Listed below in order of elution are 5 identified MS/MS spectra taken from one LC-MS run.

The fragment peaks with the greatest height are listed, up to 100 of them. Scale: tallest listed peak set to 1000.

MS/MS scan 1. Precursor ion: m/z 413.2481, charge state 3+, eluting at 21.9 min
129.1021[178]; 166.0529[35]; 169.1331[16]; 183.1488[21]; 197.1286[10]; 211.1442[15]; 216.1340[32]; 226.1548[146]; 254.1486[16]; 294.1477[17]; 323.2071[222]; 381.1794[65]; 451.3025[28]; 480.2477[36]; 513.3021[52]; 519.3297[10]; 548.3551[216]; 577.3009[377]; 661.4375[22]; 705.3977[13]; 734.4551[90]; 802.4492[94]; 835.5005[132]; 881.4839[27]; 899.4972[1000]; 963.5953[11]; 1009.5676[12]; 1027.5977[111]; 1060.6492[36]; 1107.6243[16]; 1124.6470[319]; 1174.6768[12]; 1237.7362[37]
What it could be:
1. LPKPPKPVSKM[Oxidation] (prob. 99%)
Interpreted peaks: 166.0529 [y1] | 294.1477 [y2] | 381.1794 [y3] | 480.2477 [y4] | 577.3009 [y5] | 705.3977 [y6] | 802.4492 [y7] | 899.4972 [y8] | 1027.5977 [y9] | 1124.6470 [y10] | 211.1442 [b2] | 661.4375 [b6] | 513.3021 [y5-CH4SO] | 835.5005 [y8-CH4SO] | 881.4839 [y8-H2O] | 963.5953 [y9-CH4SO] | 1060.6492 [y10-CH4SO] | 1107.6243 [y10-NH3] | 183.1488 [a2] | 1237.7362 [parent] | 169.1331 [internal-PV-CO] | 197.1286 [internal-PV] | 216.1340 [internal-SK] | 226.1548 [internal-PK] | 323.2071 [internal-PKP] | 451.3025 [internal-KPPK] | 519.3297 [internal-PPKPV] | 548.3551 [internal-PKPPK]

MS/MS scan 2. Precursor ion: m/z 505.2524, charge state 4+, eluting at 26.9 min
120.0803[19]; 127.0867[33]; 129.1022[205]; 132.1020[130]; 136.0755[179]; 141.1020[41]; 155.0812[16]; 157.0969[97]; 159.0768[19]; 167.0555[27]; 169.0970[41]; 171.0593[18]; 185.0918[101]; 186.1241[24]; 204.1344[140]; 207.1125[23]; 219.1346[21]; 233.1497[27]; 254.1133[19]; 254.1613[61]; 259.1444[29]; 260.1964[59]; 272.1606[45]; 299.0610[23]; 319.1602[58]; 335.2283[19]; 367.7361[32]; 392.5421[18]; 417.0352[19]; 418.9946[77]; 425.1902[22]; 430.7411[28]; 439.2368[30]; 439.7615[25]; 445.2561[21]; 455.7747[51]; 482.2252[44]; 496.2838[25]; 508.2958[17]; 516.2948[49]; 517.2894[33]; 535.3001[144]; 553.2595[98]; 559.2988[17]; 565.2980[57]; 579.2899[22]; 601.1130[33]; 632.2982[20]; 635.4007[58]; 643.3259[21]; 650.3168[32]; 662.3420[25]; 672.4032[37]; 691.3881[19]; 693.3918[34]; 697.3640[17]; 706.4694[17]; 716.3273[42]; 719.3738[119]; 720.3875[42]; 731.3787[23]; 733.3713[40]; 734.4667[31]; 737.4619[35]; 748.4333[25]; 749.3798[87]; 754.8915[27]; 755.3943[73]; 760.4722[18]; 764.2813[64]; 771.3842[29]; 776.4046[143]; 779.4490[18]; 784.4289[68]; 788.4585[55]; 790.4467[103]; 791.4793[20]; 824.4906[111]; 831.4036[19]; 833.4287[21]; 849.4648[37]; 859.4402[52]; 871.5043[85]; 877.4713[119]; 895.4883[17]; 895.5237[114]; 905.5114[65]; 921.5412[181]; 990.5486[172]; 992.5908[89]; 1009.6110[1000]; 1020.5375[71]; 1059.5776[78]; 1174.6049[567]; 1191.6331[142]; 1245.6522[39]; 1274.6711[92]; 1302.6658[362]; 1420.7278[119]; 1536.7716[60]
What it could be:
1. GPDGRLLRGHDQYAYDGK (prob. 90%)
Interpreted peaks: 204.1344 [y2] | 319.1602 [y3] | 482.2252 [y4] | 553.2595 [y5] | 716.3273 [y6] | 155.0812 [b2] | 1059.5776 [b10] | 1174.6049 [b11] | 1302.6658 [b12] | 733.3713 [b13++] | 1536.7716 [b14] | 129.1022 [y1-H2O] | 186.1241 [y2-H2O] | 579.2899 [b6-NH3] | 691.3881 [b7-H2O] | 643.3259 [b12-NH3++] | 127.0867 [a2] | 1274.6711 [a12] | 136.0755 [immonium Y]
Probable co-eluting peptide: SPSSKYVKL (2+, m/z 504.79): 132.1020 [y1] | 185.0918 [b2] | 260.1964 [y2] | 650.3168 [b6] | 749.3798 [b7] | 824.4906 [y7] | 877.4713 [b8] | 921.5412 [y8]

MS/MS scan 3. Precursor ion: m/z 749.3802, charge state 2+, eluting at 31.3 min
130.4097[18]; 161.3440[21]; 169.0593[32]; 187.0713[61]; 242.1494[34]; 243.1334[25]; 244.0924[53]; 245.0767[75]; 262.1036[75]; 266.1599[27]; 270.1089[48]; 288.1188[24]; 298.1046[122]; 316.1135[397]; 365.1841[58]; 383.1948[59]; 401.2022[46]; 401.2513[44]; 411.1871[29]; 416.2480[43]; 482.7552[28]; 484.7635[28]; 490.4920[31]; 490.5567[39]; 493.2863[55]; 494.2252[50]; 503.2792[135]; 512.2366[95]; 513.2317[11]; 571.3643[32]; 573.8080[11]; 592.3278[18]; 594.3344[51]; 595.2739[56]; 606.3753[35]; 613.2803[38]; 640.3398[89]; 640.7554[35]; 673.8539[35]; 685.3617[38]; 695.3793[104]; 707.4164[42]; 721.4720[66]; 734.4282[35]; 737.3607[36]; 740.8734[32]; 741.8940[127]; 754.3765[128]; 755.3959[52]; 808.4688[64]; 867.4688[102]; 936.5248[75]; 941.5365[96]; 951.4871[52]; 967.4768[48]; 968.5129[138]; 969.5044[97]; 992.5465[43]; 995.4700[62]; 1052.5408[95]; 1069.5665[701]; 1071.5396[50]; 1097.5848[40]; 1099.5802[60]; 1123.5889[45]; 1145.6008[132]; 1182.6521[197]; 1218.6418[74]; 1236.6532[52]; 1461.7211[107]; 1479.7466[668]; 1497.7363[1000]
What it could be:
1. EGEITTLNHKLQD (prob. 99%)
Interpreted peaks: 262.1036 [y2] | 503.2792 [y4] | 640.3398 [y5] | 754.3765 [y6] | 867.4688 [y7] | 968.5129 [y8] | 484.7635 [y8++] | 1069.5665 [y9] | 1182.6521 [y10] | 187.0713 [b2] | 316.1135 [b3] | 995.4700 [b9] | 1123.5889 [b10] | 1236.6532 [b11] | 244.0924 [y2-H2O] | 245.0767 [y2-NH3] | 737.3607 [y6-NH3] | 951.4871 [y8-NH3] | 1052.5408 [y9-NH3] | 169.0593 [b2-H2O] | 298.1046 [b3-H2O] | 411.1871 [b4-H2O] | 512.2366 [b5-H2O] | 613.2803 [b6-H2O] | 1218.6418 [b11-H2O] | 673.8539 [b12-H2O++] | 288.1188 [a3] | 740.8734 [parent-NH3++] | 242.1494 [internal-LQ] | 243.1334 [internal-EI] | 266.1599 [internal-HK] | 401.2022 [internal-GEIT] | 493.2863 [internal-LNHK]

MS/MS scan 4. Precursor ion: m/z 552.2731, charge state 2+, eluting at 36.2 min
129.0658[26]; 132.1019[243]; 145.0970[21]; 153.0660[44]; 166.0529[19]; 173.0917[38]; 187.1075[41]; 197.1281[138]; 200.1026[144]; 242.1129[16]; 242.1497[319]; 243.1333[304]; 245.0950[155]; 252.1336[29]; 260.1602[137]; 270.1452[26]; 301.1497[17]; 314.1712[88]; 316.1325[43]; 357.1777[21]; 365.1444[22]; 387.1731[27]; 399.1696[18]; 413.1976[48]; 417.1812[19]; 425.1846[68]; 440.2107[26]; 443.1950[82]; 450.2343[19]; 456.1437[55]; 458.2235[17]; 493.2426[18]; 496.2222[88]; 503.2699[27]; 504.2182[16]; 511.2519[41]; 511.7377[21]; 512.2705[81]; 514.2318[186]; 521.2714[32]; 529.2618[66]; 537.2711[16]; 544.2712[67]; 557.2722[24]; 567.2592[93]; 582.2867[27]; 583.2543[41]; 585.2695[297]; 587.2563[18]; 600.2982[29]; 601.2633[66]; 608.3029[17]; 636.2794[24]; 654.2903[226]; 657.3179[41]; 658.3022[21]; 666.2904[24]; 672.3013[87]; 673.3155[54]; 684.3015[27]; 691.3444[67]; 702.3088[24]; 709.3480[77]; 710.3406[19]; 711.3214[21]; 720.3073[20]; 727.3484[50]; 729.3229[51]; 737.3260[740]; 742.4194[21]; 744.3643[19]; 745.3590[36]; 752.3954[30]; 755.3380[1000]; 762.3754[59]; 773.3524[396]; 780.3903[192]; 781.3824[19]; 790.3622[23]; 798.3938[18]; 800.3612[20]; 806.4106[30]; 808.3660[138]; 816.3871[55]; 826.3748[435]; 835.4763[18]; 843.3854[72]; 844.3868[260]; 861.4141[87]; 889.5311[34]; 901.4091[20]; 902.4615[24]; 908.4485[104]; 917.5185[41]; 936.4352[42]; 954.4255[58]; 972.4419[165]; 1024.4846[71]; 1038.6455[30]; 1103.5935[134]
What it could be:
1. APM[Oxidation]PTASTAQI (prob. 95%)
Interpreted peaks: 132.1019 [y1] | 260.1602 [y2] | 316.1325 [b3] | 514.2318 [b5] | 585.2695 [b6] | 672.3013 [b7] | 773.3524 [b8] | 844.3868 [b9] | 972.4419 [b10] | 242.1497 [y2-H2O] | 243.1333 [y2-NH3] | 314.1712 [y3-NH3] | 252.1336 [b3-CH4SO] | 450.2343 [b5-CH4SO] | 496.2222 [b5-H2O] | 521.2714 [b6-CH4SO] | 567.2592 [b6-H2O] | 608.3029 [b7-CH4SO] | 654.2903 [b7-H2O] | 709.3480 [b8-CH4SO] | 755.3380 [b8-H2O] | 780.3903 [b9-CH4SO] | 826.3748 [b9-H2O] | 908.4485 [b10-CH4SO] | 954.4255 [b10-H2O] | 557.2722 [a6] | 745.3590 [a8] | 816.3871 [a9] | 145.0970 [internal-TA-CO] | 173.0917 [internal-TA] | 200.1026 [internal-AQ] | 245.0950 [internal-PM[Oxidation]] | 270.1452 [internal-PTA] | 301.1497 [internal-TAQ] | 357.1777 [internal-PTAS] | 417.1812 [internal-M[Oxidation]PTA] | 443.1950 [internal-PM[Oxidation]PT] | 458.2235 [internal-PTAST] | 529.2618 [internal-PTASTA] | 601.2633 [internal-PM[Oxidation]PTAS]

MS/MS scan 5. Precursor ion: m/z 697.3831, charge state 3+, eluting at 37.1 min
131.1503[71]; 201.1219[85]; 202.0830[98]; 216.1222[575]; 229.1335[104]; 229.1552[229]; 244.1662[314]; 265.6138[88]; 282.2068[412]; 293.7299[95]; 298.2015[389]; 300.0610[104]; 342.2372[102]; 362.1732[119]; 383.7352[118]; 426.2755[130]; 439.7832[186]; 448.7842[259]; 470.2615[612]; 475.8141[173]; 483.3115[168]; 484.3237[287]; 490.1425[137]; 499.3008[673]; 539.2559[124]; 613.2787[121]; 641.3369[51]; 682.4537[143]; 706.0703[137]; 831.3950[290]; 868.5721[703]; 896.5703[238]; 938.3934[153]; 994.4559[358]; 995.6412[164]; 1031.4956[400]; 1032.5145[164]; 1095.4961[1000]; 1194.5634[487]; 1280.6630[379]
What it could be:
1. LRKGINTLVTYDM[Oxidation]VPEPK (prob. 90%)
Interpreted peaks: 244.1662 [y2] | 470.2615 [y4] | 831.3950 [y7] | 994.4559 [y8] | 1095.4961 [y9] | 1194.5634 [y10] | 896.5703 [b8] | 448.7842 [b8++] | 995.6412 [b9] | 539.2559 [y9-H2O++] | 383.7352 [b7-NH3++] | 439.7832 [b8-H2O++] | 868.5721 [a8]

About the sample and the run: The analysed material came from Homo sapiens. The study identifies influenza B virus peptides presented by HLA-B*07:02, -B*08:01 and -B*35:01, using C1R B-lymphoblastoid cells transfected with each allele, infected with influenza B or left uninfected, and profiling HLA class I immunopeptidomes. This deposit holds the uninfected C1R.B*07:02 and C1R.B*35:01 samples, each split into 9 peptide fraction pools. Undigested sample; no protease applied. Run on Q Exactive.